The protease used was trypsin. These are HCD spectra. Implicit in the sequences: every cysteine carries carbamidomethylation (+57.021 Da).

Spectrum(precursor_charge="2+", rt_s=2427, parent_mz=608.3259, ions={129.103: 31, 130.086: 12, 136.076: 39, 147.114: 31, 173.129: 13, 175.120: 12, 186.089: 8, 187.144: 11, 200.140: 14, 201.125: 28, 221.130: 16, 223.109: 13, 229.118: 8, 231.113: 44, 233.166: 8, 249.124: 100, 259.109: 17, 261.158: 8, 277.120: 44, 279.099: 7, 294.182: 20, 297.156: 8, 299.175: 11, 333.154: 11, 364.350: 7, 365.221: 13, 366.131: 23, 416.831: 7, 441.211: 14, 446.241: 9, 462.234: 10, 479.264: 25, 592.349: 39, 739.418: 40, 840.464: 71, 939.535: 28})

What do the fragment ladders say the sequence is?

Precursor: m/z 608.3259; charge: 2+; neutral mass: 1214.637 Da.

y series, read from the C-terminus, beginning at water plus a proton (19.018):
y1 147.114: +128.096 = K
y2 294.182: +147.068 = F
y3 365.221: +71.039 = A
y4 479.264: +114.043 = N
y5 592.349: +113.085 = L/I
y6 739.418: +147.069 = F
y7 840.464: +101.046 = T
y8 939.535: +99.071 = V
Remainder from the last y ion to MH+: 276.11 = a mass that would fit E + F

Partial sequence: [276.11 Da]VTFLNAFK. L stands for leucine or isoleucine, which have the same mass.

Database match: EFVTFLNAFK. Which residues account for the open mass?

276.11 Da is EF, whose residues add up to 276.111.
Whole peptide: calculated 1214.634 Da, measured 1214.637.

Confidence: confident, 99%
Peak identities:
mz,ion
129.103,y1-H2O
130.086,y1-NH3
147.114,y1
173.129,int VT-CO
186.089,int NA
201.125,int VT
249.124,a2
259.109,b2-H2O
277.120,b2
294.182,y2
299.175,int LNA
365.221,y3
446.241,int FLNA
462.234,y4-NH3
479.264,y4
592.349,y5
739.418,y6
840.464,y7
939.535,y8